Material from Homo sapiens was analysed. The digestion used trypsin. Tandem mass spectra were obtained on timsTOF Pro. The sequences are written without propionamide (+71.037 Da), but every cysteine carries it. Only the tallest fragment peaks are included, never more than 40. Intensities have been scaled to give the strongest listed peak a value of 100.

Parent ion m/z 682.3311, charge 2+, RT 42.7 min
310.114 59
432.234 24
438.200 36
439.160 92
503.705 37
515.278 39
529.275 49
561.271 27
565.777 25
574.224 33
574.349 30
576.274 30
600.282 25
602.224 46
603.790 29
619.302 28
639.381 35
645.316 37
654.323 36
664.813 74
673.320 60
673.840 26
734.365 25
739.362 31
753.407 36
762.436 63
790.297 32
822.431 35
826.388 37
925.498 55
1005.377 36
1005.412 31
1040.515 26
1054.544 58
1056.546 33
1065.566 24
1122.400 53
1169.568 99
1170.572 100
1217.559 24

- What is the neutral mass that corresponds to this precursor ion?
  M = (m/z − 1.00728) × 2 = 1362.648 Da.

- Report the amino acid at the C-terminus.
  Lysine (K).

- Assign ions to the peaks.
  310.114: b3 | 439.160: b4 | 574.224: a5 | 574.349: y5 | 576.274: y10-H2O^2 | 600.282: b11-H2O^2 | 602.224: b5 | 645.316: y11-NH3^2 | 673.320: precursor-H2O^2 | 762.436: y7 | 790.297: b7 | 925.498: y8 | 1005.377: b9 | 1054.544: y9 | 1169.568: y10 | 1170.572: y10 M+1 | 1217.559: b11

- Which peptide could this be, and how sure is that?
  GHDEYSTQSLVK
How sure: confident